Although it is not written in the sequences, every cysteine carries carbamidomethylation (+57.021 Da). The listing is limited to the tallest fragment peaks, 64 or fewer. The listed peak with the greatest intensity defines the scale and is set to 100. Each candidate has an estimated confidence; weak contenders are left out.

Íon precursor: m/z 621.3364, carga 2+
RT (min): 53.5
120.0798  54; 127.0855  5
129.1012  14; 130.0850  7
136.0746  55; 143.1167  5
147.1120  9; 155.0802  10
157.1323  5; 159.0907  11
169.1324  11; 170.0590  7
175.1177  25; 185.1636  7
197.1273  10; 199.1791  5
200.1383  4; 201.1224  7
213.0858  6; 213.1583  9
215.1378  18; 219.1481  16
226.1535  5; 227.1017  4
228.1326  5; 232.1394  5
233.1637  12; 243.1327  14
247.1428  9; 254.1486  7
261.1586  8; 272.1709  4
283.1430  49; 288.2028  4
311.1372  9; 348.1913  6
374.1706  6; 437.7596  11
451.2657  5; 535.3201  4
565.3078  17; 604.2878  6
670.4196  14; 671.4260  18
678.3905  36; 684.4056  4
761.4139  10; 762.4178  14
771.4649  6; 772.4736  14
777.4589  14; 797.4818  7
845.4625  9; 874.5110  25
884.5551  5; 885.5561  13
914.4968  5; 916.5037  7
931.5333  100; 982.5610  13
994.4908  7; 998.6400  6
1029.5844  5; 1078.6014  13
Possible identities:
1) YFGPVLNYLR (almost certain)
PTMs: none
Molecular formula: C61H88N14O14
Calculated mass: 1240.6604 Da
Error: -1.8 ppm
Share of listed intensity explained: 58%
Bonds covered: 9 of 9
Neutral mass: 1240.658 Da
Residues whose order the peaks leave open: none
Labelled peaks:
F immonium: 120.0798
int. GP-CO: 127.0855
Y immonium: 136.0746
int. GP: 155.0802
int. PV-CO: 169.1324
y1: 175.1177
int. VL-CO: 185.1636
int. PV: 197.1273
int. LN-CO: 200.1383
int. VL: 213.1583
int. LN: 228.1326
int. GPV: 254.1486
a2: 283.1430
y2: 288.2028
b2: 311.1372
y7 2+: 437.7596
y3: 451.2657
y4: 565.3078
y5: 678.3905
y6: 777.4589
y7: 874.5110
y8: 931.5333
y9: 1078.6014

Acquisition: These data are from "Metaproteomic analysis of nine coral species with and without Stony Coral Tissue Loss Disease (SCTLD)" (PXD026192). Experimental condition: organism: Dichocoenia stokesii; material: coral nubbin (tissue with skeleton). The protease used was trypsin. The instrument used was Orbitrap Fusion Lumos.